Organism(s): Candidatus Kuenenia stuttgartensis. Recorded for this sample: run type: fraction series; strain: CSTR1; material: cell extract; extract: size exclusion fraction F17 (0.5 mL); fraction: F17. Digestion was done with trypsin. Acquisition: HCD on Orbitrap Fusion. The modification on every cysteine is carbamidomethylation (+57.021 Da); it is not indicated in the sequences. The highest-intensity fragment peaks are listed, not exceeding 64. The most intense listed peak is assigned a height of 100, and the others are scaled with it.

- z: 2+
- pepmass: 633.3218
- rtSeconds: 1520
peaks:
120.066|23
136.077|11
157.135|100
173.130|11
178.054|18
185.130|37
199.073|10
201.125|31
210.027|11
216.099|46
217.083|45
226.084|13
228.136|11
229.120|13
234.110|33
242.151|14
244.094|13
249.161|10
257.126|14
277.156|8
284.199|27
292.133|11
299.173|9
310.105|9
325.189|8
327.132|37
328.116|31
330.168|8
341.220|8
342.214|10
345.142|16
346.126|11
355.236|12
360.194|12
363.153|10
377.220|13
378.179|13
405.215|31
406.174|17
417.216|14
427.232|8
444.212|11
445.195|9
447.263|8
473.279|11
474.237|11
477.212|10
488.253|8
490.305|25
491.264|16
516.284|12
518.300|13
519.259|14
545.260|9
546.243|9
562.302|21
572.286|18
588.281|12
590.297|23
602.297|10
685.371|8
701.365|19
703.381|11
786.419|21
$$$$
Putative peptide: ALGGAGYITVENT
Estimated confidence: 99%
PTMs: none; Intensity explained: 61%; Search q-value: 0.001; Peptide ends: one end was not made by the enzyme
Interpreted peaks: y1 = 120.066, immonium Y = 136.077, a2 = 157.135, TV-CO internal = 173.130, b2 = 185.130, TV internal = 201.125, y2-H2O = 216.099, y2-NH3 = 217.083, EN-H2O internal = 226.084, LGG internal = 228.136, VE internal = 229.120, y2 = 234.110, b3 = 242.151, EN internal = 244.094, YI-CO internal = 249.161, YI internal = 277.156, AGY internal = 292.133, b4 = 299.173, TVE internal = 330.168, y3-H2O = 345.142, y3-NH3 = 346.126, y3 = 363.153, AGYI internal = 405.215, b6 = 427.232, y4-H2O = 444.212, y4-NH3 = 445.195, y5-H2O = 545.260, y5-NH3 = 546.243, a7 = 562.302, b7-H2O = 572.286, b7 = 590.297, b8-H2O = 685.371, b8 = 703.381, b9-H2O = 786.419